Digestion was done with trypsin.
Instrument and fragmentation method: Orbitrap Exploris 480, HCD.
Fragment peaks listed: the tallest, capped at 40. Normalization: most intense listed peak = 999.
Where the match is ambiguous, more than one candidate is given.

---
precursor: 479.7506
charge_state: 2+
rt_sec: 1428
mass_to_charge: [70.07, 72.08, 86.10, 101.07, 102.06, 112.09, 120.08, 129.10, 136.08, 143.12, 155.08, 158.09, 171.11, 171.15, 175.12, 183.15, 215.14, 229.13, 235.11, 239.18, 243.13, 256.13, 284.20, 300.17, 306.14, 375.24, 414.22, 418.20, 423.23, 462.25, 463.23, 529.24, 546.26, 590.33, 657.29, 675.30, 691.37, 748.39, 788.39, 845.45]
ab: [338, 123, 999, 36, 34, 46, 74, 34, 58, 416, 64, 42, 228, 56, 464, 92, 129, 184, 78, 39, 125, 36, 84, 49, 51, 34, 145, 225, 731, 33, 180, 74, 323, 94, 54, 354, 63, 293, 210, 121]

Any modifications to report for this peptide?
Negative.

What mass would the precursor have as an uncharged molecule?
957.487 Da, i.e. (m/z − 1.00728) × 2.

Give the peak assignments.
y1	175.12
y4	418.20
y5	546.26
y6	675.30
y7	788.39
b2	171.11
b3	284.20
y1-NH3	158.09
y5-NH3	529.24
y6-H2O	657.29
a2	143.12
int LE-CO	215.14
int LE	243.13
imm(L/I)	86.10
imm(Q)	101.07
imm(E)	102.06
imm(R-NH3)	112.09

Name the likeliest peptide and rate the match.
GLLEQGADR
Estimated confidence: near certain, 99%
Likely interfering peptide: LPGTSQLSR/2 at m/z 479.77, with y3 375.24, y5 590.33, y6 691.37, y7 748.39, y8 845.45